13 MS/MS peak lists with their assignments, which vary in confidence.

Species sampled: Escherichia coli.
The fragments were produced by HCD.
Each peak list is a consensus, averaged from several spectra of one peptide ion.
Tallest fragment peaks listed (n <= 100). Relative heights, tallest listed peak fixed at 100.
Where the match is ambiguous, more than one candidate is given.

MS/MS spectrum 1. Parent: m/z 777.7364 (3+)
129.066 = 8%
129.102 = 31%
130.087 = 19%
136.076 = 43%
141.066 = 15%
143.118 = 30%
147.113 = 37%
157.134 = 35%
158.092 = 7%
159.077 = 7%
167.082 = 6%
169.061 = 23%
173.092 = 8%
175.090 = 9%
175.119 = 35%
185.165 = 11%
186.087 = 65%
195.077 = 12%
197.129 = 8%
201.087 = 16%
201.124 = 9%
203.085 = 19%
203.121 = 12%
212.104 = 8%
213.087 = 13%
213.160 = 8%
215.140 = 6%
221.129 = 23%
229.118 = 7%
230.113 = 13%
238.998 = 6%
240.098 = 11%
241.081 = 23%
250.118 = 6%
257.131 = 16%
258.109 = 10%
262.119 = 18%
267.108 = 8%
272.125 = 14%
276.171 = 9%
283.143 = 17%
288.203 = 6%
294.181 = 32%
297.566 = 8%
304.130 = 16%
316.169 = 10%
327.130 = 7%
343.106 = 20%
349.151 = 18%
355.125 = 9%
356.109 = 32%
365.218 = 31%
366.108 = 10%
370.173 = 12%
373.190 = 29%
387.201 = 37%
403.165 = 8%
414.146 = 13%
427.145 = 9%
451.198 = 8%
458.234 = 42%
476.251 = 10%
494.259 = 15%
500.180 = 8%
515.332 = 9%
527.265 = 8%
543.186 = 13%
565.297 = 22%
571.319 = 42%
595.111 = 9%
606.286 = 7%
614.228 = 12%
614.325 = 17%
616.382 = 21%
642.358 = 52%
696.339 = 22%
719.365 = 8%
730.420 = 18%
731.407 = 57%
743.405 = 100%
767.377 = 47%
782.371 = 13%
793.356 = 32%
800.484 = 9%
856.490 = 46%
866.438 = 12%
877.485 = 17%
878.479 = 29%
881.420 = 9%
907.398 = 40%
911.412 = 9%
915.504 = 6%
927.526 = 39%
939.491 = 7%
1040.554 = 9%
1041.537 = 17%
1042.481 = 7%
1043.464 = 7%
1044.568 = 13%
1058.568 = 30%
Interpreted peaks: {"y1-NH3": 158.092, "b2": 173.092, "y1": 175.119, "MAL internal": 316.169, "y3-NH3": 370.173, "AVMA internal": 373.190, "y3": 387.201, "y4": 458.234, "y5": 571.319, "y6": 642.358, "y7": 743.405, "y8": 856.490, "y9": 927.526, "y10-H2O": 1040.554, "y10-NH3": 1041.537, "y10": 1058.568}
Best match: ATFIGHSM[Oxidation]GGKAVMALTALAPDR
Reliability: good

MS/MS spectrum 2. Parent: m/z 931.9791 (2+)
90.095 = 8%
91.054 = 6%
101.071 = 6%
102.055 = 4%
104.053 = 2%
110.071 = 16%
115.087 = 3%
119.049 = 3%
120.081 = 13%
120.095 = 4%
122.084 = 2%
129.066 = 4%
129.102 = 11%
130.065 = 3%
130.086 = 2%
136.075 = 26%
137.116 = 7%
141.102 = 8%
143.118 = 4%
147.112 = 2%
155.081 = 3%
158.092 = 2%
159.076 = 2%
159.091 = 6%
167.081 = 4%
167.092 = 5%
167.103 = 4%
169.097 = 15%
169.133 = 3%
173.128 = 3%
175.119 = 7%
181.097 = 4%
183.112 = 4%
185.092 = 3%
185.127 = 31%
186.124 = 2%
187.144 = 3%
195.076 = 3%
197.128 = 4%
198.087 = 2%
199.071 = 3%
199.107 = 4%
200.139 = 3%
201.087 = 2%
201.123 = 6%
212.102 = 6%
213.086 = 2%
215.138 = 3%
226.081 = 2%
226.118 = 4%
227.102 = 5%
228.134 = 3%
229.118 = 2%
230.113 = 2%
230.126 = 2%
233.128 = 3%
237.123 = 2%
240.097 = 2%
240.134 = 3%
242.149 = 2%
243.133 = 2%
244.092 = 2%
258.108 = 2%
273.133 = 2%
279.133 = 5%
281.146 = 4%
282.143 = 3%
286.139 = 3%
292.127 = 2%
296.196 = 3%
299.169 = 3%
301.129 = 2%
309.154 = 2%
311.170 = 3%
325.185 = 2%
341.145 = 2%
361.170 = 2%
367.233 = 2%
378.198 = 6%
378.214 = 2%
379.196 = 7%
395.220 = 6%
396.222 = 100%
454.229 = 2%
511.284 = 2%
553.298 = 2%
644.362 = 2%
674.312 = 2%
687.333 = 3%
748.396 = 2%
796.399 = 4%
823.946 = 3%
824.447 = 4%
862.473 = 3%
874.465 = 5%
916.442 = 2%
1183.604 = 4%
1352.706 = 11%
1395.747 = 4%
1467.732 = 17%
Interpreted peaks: {"E immonium": 102.055, "Y immonium": 136.075, "y1": 185.127, "y2-NH3": 282.143, "b3": 286.139, "y2": 299.169, "PAVV internal": 367.233, "y3-H2O": 378.214, "y3-NH3": 379.196, "y3": 396.222, "b5": 454.229, "b6": 553.298, "y5": 674.312, "y15(2+)": 874.465, "y7": 916.442, "b12": 1352.706, "b13": 1467.732}
Best match: DGIPAVVER[Label:13C(6)15N(4)]LEYDPNR[Label:13C(6)15N(4)]
Reliability: firm

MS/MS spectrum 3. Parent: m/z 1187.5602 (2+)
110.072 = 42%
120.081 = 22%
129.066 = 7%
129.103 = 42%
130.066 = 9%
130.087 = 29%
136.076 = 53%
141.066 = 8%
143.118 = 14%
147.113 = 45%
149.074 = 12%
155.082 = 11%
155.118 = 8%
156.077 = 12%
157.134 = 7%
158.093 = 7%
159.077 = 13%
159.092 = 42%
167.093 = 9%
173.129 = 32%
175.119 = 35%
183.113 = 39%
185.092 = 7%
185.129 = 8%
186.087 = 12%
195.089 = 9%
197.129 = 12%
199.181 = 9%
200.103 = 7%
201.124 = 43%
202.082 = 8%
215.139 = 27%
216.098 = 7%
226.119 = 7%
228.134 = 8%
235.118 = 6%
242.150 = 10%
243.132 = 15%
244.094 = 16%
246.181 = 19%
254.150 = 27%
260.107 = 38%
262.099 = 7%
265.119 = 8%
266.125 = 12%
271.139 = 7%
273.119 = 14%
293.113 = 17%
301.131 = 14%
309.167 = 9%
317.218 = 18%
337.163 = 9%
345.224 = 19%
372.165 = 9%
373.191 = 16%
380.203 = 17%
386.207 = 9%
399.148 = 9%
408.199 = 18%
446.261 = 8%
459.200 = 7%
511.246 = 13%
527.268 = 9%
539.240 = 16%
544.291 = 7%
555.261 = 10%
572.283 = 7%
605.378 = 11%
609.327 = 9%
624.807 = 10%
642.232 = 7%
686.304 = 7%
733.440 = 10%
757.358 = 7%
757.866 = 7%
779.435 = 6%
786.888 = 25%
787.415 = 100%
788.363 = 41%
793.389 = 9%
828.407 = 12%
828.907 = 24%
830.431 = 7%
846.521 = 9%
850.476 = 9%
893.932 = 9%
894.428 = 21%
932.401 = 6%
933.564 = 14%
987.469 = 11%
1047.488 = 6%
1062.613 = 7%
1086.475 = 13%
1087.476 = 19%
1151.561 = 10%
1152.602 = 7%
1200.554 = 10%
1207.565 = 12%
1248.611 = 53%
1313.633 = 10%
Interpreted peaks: {"H immonium": 110.072, "y1-H2O": 129.103, "y1-NH3": 130.087, "Y immonium": 136.076, "y1": 147.113, "W immonium": 159.092, "a2": 173.129, "b2-H2O": 183.113, "AAG internal": 200.103, "b2": 201.124, "AGL internal": 242.150, "DAG internal": 244.094, "y2": 246.181, "b3-H2O": 254.150, "AGH internal": 266.125, "AAAG internal": 271.139, "SAN internal": 273.119, "y3": 317.218, "AAGH internal": 337.163, "ANW internal": 372.165, "b4": 386.207, "PGED internal": 399.148, "y4": 446.261, "SANW internal": 459.200, "a5": 544.291, "b5-NH3": 555.261, "b5": 572.283, "y5": 609.327, "y12(2+)": 624.807, "y15(2+)": 757.358, "y15(2+)+i": 757.866, "y7": 779.435, "y17(2+)": 828.407, "y17(2+)+i": 828.907, "y8": 850.476, "y11": 1151.561, "y12": 1248.611}
Best match: LSANWM[Oxidation]AAAGHPGEDAGLYEAVK
Reliability: firm

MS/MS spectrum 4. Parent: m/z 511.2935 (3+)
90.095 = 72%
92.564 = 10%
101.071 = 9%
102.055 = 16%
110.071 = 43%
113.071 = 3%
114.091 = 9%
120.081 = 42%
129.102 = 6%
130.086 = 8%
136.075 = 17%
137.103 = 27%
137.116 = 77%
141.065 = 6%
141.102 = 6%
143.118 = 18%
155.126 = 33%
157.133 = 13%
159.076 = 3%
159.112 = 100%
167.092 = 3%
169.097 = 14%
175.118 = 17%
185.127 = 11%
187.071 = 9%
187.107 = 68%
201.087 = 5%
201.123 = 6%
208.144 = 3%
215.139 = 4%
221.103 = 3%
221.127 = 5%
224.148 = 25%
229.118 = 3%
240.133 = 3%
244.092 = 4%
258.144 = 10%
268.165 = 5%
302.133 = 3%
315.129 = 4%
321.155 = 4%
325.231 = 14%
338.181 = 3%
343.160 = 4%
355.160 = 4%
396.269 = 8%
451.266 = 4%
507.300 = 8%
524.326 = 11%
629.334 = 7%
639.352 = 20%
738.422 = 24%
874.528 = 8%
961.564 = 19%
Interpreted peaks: {"Q immonium": 101.071, "y1-H2O": 137.116, "y1": 155.126, "a2": 159.112, "b2-H2O": 169.097, "b2": 187.107, "SVA-H2O internal": 240.133, "SVA internal": 258.144, "b3-H2O": 268.165, "DVS internal": 302.133, "DQA internal": 315.129, "y3": 325.231, "VDQ internal": 343.160, "y4": 396.269, "y5-NH3": 507.300, "y5": 524.326, "y6": 639.352, "y7": 738.422, "y8": 874.528, "y9": 961.564}
Best match: VSVADVSK[Label:13C(6)15N(2)]VDQAGLK[Label:13C(6)15N(2)]
Reliability: firm

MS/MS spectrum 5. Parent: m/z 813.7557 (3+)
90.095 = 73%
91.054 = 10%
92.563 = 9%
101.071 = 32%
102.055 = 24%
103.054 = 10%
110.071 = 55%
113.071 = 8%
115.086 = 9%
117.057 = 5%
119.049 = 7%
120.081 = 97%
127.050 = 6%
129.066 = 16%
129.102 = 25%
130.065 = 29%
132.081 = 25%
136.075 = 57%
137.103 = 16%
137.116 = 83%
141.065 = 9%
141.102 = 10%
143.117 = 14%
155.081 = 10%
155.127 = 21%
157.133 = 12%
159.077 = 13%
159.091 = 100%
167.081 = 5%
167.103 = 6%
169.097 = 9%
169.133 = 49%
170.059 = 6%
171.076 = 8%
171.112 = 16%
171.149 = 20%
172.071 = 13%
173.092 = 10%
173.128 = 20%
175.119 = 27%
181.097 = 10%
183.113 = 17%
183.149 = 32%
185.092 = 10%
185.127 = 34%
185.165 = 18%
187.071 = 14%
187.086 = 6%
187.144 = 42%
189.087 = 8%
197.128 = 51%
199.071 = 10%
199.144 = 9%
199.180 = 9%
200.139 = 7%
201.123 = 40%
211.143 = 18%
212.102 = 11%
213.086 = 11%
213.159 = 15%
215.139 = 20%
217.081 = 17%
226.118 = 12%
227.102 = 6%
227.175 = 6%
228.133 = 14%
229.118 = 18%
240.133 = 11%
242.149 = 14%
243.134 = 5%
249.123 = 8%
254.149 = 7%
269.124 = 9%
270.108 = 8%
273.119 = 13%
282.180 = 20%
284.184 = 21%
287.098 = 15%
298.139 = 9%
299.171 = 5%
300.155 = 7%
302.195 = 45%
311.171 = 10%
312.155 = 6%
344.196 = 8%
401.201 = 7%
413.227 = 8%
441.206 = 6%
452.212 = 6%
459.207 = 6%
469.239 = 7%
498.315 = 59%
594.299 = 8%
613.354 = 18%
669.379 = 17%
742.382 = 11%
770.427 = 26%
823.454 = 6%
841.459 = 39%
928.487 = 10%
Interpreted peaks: {"E immonium": 102.055, "F immonium": 120.081, "y1-H2O": 137.116, "y1": 155.127, "W immonium": 159.091, "GNP internal": 269.124, "TGN internal": 273.119, "b2": 284.184, "GND internal": 287.098, "y2": 302.195, "NPV internal": 311.171, "PVF internal": 344.196, "b3": 413.227, "ETDL internal": 459.207, "y4": 498.315, "y6": 669.379, "b6": 742.382, "y7": 770.427, "b7": 841.459}
Best match: FK[Label:13C(6)15N(2)]ETDLVTIGNDAWATGNPVFK[Label:13C(6)15N(2)]
Reliability: good

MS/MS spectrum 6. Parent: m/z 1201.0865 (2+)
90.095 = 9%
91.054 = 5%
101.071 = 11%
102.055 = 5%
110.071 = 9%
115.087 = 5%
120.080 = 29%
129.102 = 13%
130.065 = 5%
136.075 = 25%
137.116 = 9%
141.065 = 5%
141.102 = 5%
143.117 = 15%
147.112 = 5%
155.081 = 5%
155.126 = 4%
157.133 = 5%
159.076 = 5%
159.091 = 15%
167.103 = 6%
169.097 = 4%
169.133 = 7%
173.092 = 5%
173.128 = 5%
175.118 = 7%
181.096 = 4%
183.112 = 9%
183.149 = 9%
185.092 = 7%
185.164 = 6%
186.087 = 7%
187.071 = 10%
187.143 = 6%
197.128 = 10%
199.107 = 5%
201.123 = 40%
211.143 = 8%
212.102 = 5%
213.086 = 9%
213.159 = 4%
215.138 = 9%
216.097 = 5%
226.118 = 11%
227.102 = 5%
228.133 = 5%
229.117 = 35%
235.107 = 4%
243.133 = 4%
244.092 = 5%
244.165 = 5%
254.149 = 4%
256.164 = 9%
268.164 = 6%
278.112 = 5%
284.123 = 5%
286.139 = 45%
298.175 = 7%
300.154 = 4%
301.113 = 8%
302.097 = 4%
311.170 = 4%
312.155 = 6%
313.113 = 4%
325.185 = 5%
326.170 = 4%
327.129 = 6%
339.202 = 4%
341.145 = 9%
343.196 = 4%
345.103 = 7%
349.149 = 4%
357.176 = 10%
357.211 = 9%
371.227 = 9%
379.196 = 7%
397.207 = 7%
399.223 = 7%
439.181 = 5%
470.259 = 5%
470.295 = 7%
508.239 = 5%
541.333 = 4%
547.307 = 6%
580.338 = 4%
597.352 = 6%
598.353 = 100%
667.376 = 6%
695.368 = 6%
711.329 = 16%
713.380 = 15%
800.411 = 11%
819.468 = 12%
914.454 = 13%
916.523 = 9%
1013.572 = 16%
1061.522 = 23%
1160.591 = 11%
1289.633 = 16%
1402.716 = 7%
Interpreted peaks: {"E immonium": 102.055, "F immonium": 120.080, "W immonium": 159.091, "a2": 201.123, "b2": 229.117, "y2": 256.164, "b3": 286.139, "IAD internal": 300.154, "ADN internal": 301.113, "y3-H2O": 339.202, "GALT internal": 343.196, "DND internal": 345.103, "FNS internal": 349.149, "GIAD internal": 357.176, "y3": 357.211, "a4": 371.227, "b4": 399.223, "b5": 470.259, "y4": 470.295, "y5": 541.333, "y6-H2O": 580.338, "y6": 598.353, "y7-NH3": 695.368}
Best match: DLGIADNDWIEVFNSNGALTAR[Label:13C(6)15N(4)]
Reliability: good

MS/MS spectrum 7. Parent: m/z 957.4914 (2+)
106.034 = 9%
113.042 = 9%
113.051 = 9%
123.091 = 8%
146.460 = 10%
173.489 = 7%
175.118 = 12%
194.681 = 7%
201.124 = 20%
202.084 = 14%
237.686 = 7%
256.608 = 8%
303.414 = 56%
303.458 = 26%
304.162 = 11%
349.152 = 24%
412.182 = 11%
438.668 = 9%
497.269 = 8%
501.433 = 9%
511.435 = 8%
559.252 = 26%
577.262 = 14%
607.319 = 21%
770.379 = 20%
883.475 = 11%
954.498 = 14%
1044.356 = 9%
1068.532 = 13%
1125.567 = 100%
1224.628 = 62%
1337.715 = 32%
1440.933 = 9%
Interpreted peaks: {"y1": 175.118, "a2": 201.124, "SN internal": 202.084, "y2": 304.162, "SNF internal": 349.152, "b4-H2O": 412.182, "b5-H2O": 559.252, "b5": 577.262, "y4": 607.319, "y5": 770.379, "y6": 883.475, "y7": 954.498, "y8": 1068.532, "y9": 1125.567, "y10": 1224.628, "y11": 1337.715}
Best match: EVSNFLVGNALYW[Trp->Kynurenin]IER
Reliability: firm

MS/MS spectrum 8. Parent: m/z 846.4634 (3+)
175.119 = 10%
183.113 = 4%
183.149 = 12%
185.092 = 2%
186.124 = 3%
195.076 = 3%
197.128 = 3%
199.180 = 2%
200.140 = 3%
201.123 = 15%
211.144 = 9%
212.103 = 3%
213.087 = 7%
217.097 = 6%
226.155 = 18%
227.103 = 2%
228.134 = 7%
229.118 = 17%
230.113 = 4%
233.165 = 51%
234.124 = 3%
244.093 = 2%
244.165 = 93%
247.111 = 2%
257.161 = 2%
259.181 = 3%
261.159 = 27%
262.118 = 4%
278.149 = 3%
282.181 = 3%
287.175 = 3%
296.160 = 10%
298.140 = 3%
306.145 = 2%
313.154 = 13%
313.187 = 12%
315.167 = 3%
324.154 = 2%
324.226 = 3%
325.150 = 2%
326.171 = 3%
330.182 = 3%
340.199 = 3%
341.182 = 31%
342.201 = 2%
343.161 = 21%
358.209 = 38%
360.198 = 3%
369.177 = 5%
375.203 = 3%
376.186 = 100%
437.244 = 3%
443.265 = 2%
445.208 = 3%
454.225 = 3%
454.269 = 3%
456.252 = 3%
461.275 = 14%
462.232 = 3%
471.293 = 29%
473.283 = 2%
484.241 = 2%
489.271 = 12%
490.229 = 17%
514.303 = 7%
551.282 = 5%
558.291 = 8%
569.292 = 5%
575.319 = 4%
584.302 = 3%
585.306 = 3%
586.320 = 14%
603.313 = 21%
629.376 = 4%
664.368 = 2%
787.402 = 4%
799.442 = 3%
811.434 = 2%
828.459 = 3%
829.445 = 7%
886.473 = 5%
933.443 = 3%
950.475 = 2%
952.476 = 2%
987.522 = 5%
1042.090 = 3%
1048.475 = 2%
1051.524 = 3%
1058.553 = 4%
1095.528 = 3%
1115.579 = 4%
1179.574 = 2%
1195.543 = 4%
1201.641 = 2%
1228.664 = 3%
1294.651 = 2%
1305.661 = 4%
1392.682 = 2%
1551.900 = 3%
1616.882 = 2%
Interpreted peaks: {"y1": 175.119, "a2": 183.149, "b2": 211.144, "AGK internal": 257.161, "PLA internal": 282.181, "IG[Oxidation]GA internal": 315.167, "b3": 326.171, "y4": 376.186, "b4": 454.225, "y5": 489.271, "b5": 551.282, "b6": 664.368, "b16-NH3(2+)": 829.445, "y10-NH3": 933.443, "y10": 950.475, "y11": 1051.524, "y12": 1179.574}
Best match: LPDQPLAGKPV[Oxidation]LIQTSSMGVIG[Oxidation]GAR
Reliability: good

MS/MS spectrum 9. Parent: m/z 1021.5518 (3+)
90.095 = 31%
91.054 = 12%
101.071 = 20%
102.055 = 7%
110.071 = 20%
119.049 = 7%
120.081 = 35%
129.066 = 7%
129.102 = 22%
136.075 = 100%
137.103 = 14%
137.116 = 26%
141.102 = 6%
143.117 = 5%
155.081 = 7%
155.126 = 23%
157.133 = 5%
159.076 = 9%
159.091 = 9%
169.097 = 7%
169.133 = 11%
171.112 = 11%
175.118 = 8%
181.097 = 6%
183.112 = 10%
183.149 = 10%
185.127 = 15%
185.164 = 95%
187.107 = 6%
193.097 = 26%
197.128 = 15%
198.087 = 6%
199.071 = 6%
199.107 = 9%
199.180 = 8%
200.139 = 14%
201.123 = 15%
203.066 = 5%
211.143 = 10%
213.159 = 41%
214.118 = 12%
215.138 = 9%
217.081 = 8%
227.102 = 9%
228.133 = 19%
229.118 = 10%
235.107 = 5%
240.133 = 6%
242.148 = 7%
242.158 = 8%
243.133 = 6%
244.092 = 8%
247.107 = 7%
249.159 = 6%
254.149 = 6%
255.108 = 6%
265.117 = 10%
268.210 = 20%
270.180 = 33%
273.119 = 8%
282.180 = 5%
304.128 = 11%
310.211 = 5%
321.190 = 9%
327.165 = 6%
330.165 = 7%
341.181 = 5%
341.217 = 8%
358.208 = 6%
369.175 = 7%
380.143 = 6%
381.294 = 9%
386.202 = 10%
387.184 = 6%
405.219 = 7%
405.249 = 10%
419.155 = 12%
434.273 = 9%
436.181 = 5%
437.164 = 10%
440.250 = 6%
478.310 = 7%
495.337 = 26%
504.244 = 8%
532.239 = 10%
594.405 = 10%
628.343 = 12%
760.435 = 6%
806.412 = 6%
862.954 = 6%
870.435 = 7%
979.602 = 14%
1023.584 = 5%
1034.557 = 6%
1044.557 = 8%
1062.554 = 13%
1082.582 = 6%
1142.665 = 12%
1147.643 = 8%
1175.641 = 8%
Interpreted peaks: {"Q immonium": 101.071, "Y immonium": 136.075, "a2": 185.164, "b2": 213.159, "GTN-H2O internal": 255.108, "b3": 270.180, "GTN internal": 273.119, "PTQ internal": 327.165, "TDL internal": 330.165, "YTD internal": 380.143, "GTNL internal": 386.202, "QLY internal": 405.219, "YGTN internal": 436.181, "GYTD internal": 437.164, "LPTQ internal": 440.250}
Best match: VIGYTDLPGRLPTQSSQLYGTNLVN[Deamidated]LLK[Deamidated]
Reliability: speculative
Close rivals: VIGYTDLPGRLPTQSSQLYGTN[Deamidated]LVNLLK[Deamidated] [speculative]; VIGYTDLPGRLPTQSSQ[Deamidated]LYGTNLVNLLK[Deamidated] [speculative]; VIGYTDLPGRLPTQ[Deamidated]SSQLYGTNLVNLLK[Deamidated] [speculative]
The fragments leave the site open.

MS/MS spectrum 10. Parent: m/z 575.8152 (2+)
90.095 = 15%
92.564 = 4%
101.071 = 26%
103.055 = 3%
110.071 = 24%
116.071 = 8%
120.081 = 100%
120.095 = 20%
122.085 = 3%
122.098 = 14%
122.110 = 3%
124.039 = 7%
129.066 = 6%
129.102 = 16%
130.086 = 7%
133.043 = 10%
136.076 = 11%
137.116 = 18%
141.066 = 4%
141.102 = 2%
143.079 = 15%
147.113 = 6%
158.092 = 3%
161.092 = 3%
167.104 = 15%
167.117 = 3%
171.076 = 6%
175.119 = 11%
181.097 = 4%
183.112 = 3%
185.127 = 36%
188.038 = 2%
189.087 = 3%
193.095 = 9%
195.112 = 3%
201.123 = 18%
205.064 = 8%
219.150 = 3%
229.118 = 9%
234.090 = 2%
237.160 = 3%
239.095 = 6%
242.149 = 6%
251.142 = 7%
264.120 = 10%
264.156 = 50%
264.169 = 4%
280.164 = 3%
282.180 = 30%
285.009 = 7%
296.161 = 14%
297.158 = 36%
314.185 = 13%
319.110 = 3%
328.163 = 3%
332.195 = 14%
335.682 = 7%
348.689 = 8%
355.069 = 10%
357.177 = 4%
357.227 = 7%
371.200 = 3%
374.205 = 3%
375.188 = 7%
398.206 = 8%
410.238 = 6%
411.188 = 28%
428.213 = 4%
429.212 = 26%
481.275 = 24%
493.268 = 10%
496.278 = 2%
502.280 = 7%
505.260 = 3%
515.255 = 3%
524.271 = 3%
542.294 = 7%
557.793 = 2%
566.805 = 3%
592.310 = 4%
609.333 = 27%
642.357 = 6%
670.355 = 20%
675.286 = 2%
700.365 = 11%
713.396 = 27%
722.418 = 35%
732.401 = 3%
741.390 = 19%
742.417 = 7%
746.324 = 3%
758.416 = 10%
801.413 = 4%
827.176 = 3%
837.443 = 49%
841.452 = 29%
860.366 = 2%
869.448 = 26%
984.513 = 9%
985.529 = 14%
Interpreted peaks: {"Q immonium": 101.071, "F immonium": 120.081, "y1-H2O": 167.117, "y1": 185.127, "DI-CO internal": 201.123, "DI internal": 229.118, "IQ internal": 242.149, "y2-H2O": 264.169, "y2": 282.180, "b2-NH3": 297.158, "b2": 314.185, "QAQ internal": 328.163, "b5(2+)": 335.682, "DIQ internal": 357.177, "b6(2+)": 371.200, "y3": 410.238, "DIQA internal": 428.213, "b3": 429.212, "y4": 481.275, "y8(2+)": 502.280, "b4": 542.294, "precursor-H2O(2+)": 566.805, "y5-NH3": 592.310, "y5": 609.333, "a5": 642.357, "b5": 670.355, "a6": 713.396, "y6": 722.418, "b6": 741.390, "y7": 837.443, "a7": 841.452, "b7": 869.448}
Best match: FR[Label:13C(6)15N(4)]DIQAQPR[Label:13C(6)15N(4)]
Reliability: firm

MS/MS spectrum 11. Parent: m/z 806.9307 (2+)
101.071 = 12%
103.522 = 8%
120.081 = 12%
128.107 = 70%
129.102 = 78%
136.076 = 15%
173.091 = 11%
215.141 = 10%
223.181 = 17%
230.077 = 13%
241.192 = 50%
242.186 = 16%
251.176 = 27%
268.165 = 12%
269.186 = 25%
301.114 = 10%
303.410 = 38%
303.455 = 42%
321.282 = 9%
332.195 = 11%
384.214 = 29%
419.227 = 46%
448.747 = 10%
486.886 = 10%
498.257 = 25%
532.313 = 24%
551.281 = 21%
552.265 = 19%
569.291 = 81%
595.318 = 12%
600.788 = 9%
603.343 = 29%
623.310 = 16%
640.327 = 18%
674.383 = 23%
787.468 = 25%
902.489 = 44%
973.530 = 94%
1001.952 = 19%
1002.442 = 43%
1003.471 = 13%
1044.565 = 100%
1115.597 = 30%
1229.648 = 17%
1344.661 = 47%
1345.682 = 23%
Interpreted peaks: {"Q immonium": 101.071, "a1": 128.107, "y1-H2O": 129.102, "DN internal": 230.077, "a2": 241.192, "b2-H2O": 251.176, "b2": 269.186, "DNA internal": 301.114, "y3": 332.195, "b3": 384.214, "y4": 419.227, "b4": 498.257, "y5": 532.313, "b5-H2O": 551.281, "b5-NH3": 552.265, "b5": 569.291, "y6": 603.343, "b6-NH3": 623.310, "b6": 640.327, "y7": 674.383, "y8": 787.468, "y9": 902.489, "y10": 973.530, "y11": 1044.565, "y12": 1115.597, "y13": 1229.648, "y14": 1344.661, "y14+i": 1345.682}
Best match: [Acetyl]-LLDNAAADLAAISGQK
Reliability: firm

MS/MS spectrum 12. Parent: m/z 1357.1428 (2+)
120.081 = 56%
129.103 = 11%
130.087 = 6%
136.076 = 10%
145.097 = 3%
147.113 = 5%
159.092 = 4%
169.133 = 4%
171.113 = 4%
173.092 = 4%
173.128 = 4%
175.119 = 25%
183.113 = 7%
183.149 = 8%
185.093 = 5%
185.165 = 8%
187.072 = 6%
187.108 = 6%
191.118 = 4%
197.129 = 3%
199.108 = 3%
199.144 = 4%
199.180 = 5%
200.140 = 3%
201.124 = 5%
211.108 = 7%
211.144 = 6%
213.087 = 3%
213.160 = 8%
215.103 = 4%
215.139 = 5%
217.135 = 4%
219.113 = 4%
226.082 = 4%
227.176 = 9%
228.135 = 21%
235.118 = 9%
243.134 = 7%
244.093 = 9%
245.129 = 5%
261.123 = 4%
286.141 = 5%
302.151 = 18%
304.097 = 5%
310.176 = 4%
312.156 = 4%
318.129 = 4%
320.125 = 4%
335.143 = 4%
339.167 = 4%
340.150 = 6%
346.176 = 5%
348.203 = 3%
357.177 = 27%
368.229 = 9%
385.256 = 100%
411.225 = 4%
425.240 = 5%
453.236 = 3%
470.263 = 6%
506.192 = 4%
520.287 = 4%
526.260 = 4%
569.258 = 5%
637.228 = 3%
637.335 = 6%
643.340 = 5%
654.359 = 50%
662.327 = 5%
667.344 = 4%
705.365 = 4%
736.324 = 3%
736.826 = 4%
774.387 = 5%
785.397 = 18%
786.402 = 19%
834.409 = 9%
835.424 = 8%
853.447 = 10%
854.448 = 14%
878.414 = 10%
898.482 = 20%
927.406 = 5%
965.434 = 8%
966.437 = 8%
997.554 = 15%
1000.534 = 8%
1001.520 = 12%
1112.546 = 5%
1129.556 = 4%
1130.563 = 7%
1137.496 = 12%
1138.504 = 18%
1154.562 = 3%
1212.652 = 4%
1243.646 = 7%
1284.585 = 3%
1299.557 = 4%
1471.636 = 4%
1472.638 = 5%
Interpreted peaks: {"F immonium": 120.081, "y1": 175.119, "ADV internal": 286.141, "MGD internal": 304.097, "b3": 320.125, "PHI internal": 348.203, "y3-NH3": 368.229, "y3": 385.256, "y6-NH3": 637.335, "y6": 654.359, "PHINAE internal": 662.327, "y7": 785.397, "y8": 898.482, "y9": 997.554}
Best match: M[Oxidation]ATPHINAEMGDFADVVLMPGDPLR
Reliability: fair
Close rivals: MATPHINAEM[Oxidation]GDFADVVLMPGDPLR [speculative]
The fragments leave the site open.

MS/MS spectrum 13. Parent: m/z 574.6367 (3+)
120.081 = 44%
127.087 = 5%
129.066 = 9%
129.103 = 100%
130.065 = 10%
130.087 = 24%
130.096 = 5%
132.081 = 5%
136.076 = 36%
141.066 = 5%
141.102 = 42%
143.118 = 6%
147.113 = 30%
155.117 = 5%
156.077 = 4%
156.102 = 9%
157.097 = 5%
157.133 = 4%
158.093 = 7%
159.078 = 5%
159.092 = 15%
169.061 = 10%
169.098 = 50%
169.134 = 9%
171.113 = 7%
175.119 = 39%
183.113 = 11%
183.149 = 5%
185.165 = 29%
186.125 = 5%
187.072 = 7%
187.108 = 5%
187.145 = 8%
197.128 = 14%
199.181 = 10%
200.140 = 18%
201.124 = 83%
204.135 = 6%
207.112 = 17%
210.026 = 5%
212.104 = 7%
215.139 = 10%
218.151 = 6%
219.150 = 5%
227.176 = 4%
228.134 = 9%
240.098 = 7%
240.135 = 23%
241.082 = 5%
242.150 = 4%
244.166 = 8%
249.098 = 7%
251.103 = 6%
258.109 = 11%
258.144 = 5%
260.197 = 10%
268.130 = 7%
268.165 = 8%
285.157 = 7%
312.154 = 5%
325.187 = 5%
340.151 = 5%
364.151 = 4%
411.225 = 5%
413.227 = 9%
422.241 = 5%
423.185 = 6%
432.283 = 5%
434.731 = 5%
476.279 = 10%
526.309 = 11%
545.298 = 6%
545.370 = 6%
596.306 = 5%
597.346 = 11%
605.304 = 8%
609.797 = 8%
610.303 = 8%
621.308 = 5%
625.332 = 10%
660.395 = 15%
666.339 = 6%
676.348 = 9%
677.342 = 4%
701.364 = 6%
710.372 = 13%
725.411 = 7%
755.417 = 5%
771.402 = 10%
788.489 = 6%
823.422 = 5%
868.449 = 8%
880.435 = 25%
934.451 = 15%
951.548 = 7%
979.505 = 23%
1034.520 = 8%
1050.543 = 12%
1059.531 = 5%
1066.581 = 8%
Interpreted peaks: {"y1-H2O": 129.103, "y1-NH3": 130.087, "Y immonium": 136.076, "y1": 147.113, "a2": 159.078, "b2-H2O": 169.061, "b2": 187.072, "a3": 258.144, "y2": 260.197, "b3-H2O": 268.130, "y4": 432.283, "y8(2+)": 476.279, "y5": 545.370, "y6": 660.395, "y12-NH3(2+)": 710.372, "y7": 788.489, "y8": 951.548, "y9": 1066.581}
Best match: EGVQEIDYKDIATLK
Reliability: firm